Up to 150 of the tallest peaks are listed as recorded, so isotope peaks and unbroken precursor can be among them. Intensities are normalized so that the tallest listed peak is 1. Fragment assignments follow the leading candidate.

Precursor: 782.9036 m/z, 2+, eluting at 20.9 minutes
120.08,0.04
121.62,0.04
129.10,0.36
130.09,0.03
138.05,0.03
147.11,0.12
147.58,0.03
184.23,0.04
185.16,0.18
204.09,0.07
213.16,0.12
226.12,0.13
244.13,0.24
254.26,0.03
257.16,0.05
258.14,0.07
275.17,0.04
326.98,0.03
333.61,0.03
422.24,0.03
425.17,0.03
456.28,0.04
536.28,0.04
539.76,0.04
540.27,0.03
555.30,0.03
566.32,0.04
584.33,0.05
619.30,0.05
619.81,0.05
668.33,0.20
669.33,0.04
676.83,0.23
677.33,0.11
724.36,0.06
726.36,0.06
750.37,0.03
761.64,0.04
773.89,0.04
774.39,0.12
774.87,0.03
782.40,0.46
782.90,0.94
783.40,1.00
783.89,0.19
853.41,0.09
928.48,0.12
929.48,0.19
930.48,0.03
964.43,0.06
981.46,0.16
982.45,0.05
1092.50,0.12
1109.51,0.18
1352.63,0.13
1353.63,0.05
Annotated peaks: 120.08 is Imm-F; 129.10 is y1-18; 130.09 is y1-17; 147.11 is y1; 185.16 is a2; 213.16 is b2; 244.13 is int. DK; 257.16 is y2-18; 258.14 is y2-17; 275.17 is y2; 422.24 is y3; 456.28 is b4; 536.28 is y4; 566.32 is b5-18; 584.33 is b5; 619.30 is y10(2+); 676.83 is y11(2+); 677.33 is y11(2+) isotope; 724.36 is y6; 726.36 is y12(2+); 773.89 is p-18(2+); 774.39 is p-17(2+); 782.90 is p(2+); 853.41 is y7; 928.48 is b8; 964.43 is y8-17; 981.46 is y8; 1092.50 is y9-17; 1109.51 is y9; 1352.63 is y11; 1353.63 is y11 isotope
Best hit: IVDKQQESTNFQK
Match confidence: very strong, 99%
Alternatives: none found
Modified residues: none | Theoretical neutral mass: 1563.7893 Da | Precursor mass error: +2.1 ppm | Explained intensity: 58% | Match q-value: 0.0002 | Measured neutral mass: 1563.793 Da

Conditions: Proteins were digested with trypsin.